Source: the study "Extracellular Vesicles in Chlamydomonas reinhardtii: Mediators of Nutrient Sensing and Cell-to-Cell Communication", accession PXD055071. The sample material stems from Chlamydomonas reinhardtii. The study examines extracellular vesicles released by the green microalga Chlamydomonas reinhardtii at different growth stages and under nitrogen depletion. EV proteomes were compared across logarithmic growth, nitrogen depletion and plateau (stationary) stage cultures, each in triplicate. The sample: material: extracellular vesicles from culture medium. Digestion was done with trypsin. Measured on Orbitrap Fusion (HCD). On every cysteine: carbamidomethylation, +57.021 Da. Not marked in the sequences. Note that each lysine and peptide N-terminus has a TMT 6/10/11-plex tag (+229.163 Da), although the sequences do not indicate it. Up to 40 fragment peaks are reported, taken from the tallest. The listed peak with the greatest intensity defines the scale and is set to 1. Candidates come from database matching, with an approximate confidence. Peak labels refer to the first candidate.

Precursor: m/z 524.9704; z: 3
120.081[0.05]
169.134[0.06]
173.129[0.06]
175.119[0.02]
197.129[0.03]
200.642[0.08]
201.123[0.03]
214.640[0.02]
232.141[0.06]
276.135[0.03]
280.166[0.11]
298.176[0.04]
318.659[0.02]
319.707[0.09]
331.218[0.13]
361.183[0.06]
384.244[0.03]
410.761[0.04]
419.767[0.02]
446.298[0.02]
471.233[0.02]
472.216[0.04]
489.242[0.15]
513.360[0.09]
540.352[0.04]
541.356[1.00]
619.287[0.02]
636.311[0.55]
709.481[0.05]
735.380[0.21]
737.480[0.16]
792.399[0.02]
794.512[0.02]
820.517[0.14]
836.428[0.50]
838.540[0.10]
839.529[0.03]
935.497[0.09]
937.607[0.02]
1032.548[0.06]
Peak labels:
mz,ion
175.119,y1 +R
232.141,y2 +G
361.183,y3 +E
489.242,y4 +Q
636.311,y5 +F
318.659,y5++
735.380,y6 +V
836.428,y7 +T
935.497,y8 +V
1032.548,y9 +P
331.218,b1 +T
541.356,b3 +PL
737.480,b5 +PV
471.233,y4-H2O
472.216,y4-NH3
619.287,y5-NH3
820.517,b6-H2O
513.360,a3
709.481,a5
169.134,internal PV-CO
173.129,internal VT-CO
197.129,internal PV
201.123,internal VT
276.135,internal FQ
280.166,internal PVT-H2O
298.176,internal PVT
120.081,Imm-F
Peptide candidates:
- TPLPVTVFQEGR (prob. 0.99)
Precursor error: +1.2 ppm
Intensity explained: 88%
Bond coverage: 10 of 11
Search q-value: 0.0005